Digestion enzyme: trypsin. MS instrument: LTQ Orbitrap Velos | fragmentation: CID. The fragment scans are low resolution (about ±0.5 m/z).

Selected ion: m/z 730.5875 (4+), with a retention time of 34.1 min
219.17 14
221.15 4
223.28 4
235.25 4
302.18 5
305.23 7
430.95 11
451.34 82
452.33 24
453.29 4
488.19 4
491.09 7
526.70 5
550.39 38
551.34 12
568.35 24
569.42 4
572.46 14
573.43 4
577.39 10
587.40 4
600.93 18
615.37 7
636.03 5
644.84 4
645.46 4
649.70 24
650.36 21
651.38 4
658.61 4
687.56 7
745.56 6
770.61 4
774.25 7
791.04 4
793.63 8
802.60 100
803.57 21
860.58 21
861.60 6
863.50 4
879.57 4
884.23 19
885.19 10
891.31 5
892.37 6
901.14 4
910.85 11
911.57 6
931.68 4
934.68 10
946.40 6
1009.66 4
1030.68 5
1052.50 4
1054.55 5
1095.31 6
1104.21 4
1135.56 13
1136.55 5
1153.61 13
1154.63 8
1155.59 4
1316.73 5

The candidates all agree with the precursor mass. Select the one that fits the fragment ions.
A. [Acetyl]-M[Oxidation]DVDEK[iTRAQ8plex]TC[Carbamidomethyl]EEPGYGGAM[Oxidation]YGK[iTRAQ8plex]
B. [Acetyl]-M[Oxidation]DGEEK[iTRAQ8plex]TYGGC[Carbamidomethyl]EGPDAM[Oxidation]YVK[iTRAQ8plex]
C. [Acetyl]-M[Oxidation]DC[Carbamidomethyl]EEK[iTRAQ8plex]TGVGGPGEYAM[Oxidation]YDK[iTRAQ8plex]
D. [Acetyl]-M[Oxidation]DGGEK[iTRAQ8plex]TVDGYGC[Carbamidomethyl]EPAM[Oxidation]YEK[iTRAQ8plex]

Answer: B ([Acetyl]-M[Oxidation]DGEEK[iTRAQ8plex]TYGGC[Carbamidomethyl]EGPDAM[Oxidation]YVK[iTRAQ8plex]). Totals of matched b and y ions: 5 for A, 24 for B, 5 for C and 6 for D.

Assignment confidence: very strong, 99%
Assignments: 802.60 = y12++, 451.34 = y1+, 550.39 = y2+, 452.33 = y1+ M+1, 860.58 = y4+ or b12++, 884.23 = y13++, 600.93 = y8++, 572.46 = y7++, 1135.56 = b7-H2O+, 1153.61 = b7+, 551.34 = y2+ M+1, 910.85 = y19+++, 430.95 = y4++, 577.39 = b7++, 934.68 = y14++, 793.63 = y12-H2O++, 1154.63 = b7+ M+1, 305.23 = b2+, 491.09 = b4+, 745.56 = y10++, 1030.68 = b16++, 1316.73 = b8+, 1052.50 = b6+, 931.68 = y5+, 1104.21 = b17++